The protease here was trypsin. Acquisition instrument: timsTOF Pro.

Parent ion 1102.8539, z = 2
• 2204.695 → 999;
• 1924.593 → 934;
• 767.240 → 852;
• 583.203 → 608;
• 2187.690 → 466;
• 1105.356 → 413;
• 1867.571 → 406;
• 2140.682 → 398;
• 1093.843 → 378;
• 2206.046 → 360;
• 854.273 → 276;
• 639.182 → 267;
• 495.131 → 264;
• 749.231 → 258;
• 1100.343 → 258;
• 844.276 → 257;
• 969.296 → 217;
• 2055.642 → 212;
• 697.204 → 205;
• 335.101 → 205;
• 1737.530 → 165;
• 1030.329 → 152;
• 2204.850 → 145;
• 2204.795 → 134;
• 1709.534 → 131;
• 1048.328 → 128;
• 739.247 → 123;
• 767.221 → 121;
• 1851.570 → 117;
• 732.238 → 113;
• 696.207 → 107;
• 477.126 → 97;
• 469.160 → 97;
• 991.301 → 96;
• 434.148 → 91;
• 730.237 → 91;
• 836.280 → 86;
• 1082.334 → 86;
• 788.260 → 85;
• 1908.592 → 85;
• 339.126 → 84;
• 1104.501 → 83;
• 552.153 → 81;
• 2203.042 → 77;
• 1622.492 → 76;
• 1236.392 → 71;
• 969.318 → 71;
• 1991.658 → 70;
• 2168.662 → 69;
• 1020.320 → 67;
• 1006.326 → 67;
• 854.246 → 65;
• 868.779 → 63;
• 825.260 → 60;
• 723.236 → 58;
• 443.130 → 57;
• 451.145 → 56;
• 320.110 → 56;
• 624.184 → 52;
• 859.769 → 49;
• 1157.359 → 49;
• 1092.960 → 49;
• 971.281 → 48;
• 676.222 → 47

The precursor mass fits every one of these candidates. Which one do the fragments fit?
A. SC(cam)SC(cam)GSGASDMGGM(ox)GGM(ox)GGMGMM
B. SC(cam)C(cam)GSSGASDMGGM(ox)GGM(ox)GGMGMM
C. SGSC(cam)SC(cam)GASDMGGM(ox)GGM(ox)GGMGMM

It is A, SC(cam)SC(cam)GSGASDMGGM(ox)GGM(ox)GGMGMM. Count the b and y ions that match: 22 for A, 20 for B and 19 for C.

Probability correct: 0.99
Annotated peaks: y3-H2O (320.110) | b3 (335.101) | y4-H2O (451.145) | y4 (469.160) | b4-H2O (477.126) | b4 (495.131) | b5 (552.153) | y6 (583.203) | b6 (639.182) | b7 (696.207) | y7 (730.237) | a8 (739.247) | b8-H2O (749.231) | b8 (767.240) | y9 (844.276) | b9 (854.273) | b10 (969.296) | y10 (991.301) | y11 (1048.328) | b11-H2O (1082.334) | prec-H2O²⁺ (1093.843) | b11 (1100.343) | y12 (1105.356) | b12 (1157.359) | y13 (1236.392) | b17 (1622.492) | b20 (1867.571) | b21 (1924.593) | b22 (2055.642) | prec (2204.695)